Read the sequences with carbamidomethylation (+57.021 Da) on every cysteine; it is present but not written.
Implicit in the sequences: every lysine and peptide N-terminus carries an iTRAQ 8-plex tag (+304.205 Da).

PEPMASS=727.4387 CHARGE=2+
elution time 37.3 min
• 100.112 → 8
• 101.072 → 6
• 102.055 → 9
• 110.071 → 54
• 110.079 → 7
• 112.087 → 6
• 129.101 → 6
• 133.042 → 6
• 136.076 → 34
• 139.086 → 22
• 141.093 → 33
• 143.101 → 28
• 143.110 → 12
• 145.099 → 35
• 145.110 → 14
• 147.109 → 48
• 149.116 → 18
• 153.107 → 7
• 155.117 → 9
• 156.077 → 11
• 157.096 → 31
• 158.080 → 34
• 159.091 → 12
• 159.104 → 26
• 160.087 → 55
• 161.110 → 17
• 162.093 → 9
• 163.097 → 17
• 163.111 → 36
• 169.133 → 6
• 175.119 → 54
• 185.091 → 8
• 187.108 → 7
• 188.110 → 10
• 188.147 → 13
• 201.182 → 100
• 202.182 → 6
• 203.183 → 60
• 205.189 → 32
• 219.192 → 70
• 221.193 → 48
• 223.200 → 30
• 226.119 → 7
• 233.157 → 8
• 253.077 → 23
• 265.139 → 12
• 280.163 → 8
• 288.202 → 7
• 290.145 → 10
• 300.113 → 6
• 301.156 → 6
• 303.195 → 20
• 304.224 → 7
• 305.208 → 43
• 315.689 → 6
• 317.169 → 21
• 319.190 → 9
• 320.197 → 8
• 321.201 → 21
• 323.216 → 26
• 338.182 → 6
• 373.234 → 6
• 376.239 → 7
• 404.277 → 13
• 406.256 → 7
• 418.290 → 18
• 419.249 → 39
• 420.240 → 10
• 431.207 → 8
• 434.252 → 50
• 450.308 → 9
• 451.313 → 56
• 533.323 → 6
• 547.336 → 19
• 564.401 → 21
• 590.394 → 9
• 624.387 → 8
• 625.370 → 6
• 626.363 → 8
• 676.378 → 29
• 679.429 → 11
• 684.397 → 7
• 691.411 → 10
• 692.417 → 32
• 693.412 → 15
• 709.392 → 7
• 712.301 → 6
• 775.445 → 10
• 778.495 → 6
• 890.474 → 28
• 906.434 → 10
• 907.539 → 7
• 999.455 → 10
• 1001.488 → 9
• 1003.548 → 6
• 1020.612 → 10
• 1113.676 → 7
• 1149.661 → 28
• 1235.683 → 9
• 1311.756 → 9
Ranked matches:
* EIEVDLK - medium, 75%
Peak identities: 451.313 y1 | 564.401 y2 | 679.429 y3 | 778.495 y4 | 907.539 y5 | 1020.612 y6 | 434.252 b1 | 547.336 b2 | 676.378 b3 | 775.445 b4 | 890.474 b5 | 1003.548 b6 | 406.256 a1 | 102.055 imm. E

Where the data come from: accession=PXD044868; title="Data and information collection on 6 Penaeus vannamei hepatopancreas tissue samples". The analysed material came from Penaeus vannamei. Conditions of this sample: material: hepatopancreas; treatment: white spot syndrome virus infection; time: 12 h post infection. Digest: trypsin. Tandem mass spectra were obtained on Q Exactive HF.